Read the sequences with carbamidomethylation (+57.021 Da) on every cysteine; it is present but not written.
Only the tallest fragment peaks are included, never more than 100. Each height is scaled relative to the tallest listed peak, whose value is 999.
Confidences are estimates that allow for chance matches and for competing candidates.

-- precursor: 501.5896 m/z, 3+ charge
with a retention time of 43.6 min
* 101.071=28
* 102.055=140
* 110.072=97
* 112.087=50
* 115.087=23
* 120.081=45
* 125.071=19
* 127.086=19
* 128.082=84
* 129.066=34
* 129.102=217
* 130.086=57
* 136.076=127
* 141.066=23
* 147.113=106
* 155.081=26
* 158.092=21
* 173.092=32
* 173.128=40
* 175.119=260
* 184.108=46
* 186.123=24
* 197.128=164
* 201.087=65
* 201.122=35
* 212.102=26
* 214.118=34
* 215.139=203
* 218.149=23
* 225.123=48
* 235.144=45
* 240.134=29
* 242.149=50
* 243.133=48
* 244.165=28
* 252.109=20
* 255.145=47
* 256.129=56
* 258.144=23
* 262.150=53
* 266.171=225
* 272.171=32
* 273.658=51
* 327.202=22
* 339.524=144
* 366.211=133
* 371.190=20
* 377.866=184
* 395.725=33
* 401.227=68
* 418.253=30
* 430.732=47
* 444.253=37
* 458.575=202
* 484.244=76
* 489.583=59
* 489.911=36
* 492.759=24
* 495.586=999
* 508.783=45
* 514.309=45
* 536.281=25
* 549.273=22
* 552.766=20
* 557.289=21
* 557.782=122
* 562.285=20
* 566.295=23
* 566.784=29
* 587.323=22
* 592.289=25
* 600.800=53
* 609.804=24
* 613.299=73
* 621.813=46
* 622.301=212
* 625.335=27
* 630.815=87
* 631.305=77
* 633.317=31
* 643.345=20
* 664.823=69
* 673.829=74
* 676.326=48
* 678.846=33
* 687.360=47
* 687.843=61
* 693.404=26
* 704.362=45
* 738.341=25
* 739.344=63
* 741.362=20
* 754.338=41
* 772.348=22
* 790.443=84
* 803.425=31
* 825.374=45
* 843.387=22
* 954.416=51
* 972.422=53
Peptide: ELEDREAELSRR (99%)
Modified residues: none
Calculated mass: 1501.7485 Da
From protein: MICOS complex subunit Mic25 (Chchd6, Q91VN4)
Taxon: Mus musculus
Observed mass: 1501.747 Da
Order taken from the database: S10-R11
Peak identities: a1 = 102.055, immonium R-17 = 112.087, y1-17 = 158.092, internal EA-28 = 173.092, internal LS-28 = 173.128, y1 = 175.119, internal EA = 201.087, internal LS = 201.122, a2 = 215.139, b2-18 = 225.123, b2 = 243.133, y4^2 = 266.171, y6^2 = 366.211, y9^3 = 377.866, y3-17 = 401.227, y3 = 418.253, y7^2 = 430.732, y11^3 = 458.575, precursor-18^3 = 495.586, y8^2 = 508.783, y4-17 = 514.309, y9-18^2 = 557.289, y9-17^2 = 557.782, y9^2 = 566.295, y10-18^2 = 621.813, y10-17^2 = 622.301, y10^2 = 630.815, y5-17 = 643.345, b11^2 = 664.823, y11-17^2 = 678.846, y11^2 = 687.360, b6-18 = 754.338, b6 = 772.348, b7-18 = 825.374, b7 = 843.387, b8-18 = 954.416, b8 = 972.422

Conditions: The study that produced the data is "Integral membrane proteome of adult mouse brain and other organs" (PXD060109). The sample was sourced from Mus musculus. Proteins were digested with trypsin.